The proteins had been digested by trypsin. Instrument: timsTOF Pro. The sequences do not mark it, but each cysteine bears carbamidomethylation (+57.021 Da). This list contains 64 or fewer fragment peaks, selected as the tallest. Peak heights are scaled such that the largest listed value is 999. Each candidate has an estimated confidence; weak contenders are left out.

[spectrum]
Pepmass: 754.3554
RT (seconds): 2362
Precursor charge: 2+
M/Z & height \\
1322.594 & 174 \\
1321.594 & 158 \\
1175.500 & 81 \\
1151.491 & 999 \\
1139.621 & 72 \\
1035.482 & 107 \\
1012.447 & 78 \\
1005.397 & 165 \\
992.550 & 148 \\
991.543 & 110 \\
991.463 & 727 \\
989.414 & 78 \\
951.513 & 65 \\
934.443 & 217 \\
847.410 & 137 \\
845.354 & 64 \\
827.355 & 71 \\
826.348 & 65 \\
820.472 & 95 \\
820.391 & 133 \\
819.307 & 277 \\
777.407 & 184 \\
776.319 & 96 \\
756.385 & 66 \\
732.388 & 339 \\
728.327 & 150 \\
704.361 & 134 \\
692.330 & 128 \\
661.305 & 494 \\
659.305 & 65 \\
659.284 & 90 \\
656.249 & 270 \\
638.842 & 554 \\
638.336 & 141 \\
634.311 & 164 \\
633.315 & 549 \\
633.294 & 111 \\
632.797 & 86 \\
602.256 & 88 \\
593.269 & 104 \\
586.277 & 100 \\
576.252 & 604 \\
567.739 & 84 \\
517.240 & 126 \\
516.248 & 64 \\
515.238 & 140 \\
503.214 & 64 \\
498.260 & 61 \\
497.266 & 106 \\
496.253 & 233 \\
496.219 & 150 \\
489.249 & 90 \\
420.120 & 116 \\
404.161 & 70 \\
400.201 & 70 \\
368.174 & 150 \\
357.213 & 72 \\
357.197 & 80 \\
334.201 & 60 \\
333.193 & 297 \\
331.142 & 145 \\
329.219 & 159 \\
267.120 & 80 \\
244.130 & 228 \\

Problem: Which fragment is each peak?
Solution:
333.193	y2
496.253	y3
633.315	y4
732.388	y5
847.410	y6
934.443	y7
991.463	y8
1151.491	y9
576.252	y9²⁺
632.797	y10²⁺
1321.594	y11
244.130	b3
357.213	b4
517.240	b5
661.305	b7
776.319	b8
1012.447	b10
1175.500	b11
567.739	y9-NH3²⁺
329.219	a4
489.249	a5
331.142	internal GIC
400.201	internal VHY
420.120	internal CGSD
586.277	internal VHYW
633.294	y10²⁺+i
1322.594	y11+i

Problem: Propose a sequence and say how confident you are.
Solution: SVGICGSDVHYWK
Match probability: 99%
Not ruled out: none found

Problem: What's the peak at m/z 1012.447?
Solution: Identity of m/z 1012.447: b10 - the first 10 residues (SVGICGSDVH), charge 1+.